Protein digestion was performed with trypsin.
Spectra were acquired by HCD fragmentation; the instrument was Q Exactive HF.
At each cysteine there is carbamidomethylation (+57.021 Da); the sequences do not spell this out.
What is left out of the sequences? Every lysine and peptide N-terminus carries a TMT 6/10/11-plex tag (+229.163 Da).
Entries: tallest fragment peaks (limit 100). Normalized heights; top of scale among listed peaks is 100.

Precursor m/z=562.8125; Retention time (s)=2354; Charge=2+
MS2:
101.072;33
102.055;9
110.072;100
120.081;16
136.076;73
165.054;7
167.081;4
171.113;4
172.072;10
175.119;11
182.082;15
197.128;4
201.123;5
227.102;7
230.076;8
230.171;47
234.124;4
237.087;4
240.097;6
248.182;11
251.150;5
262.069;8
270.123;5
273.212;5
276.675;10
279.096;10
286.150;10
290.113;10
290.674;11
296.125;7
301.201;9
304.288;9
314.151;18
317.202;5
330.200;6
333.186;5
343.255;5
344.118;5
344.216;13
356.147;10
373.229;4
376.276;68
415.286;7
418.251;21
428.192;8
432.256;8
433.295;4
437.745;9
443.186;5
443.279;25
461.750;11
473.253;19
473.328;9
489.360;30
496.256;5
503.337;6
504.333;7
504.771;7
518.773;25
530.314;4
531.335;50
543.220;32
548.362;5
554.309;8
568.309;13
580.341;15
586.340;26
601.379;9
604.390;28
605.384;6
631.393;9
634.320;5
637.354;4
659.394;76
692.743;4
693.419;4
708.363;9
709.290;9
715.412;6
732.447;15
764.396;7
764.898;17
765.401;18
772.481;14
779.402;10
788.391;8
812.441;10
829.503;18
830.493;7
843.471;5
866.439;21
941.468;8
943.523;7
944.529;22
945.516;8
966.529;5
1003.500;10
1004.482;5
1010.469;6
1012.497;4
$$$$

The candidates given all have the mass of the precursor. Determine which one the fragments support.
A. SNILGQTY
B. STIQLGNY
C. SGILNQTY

Select B (STIQLGNY).

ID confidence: confident
Assignments: 182.082 = y1+ | 296.125 = y2+ | 317.202 = b1+ | 418.251 = b2+ | 531.335 = b3+ | 659.394 = b4+ | 772.481 = b5+ | 829.503 = b6+ | 279.096 = y2-NH3+ | 503.337 = a3+ | 101.072 = imm(Q) | 136.076 = imm(Y) | 230.171 = tag ion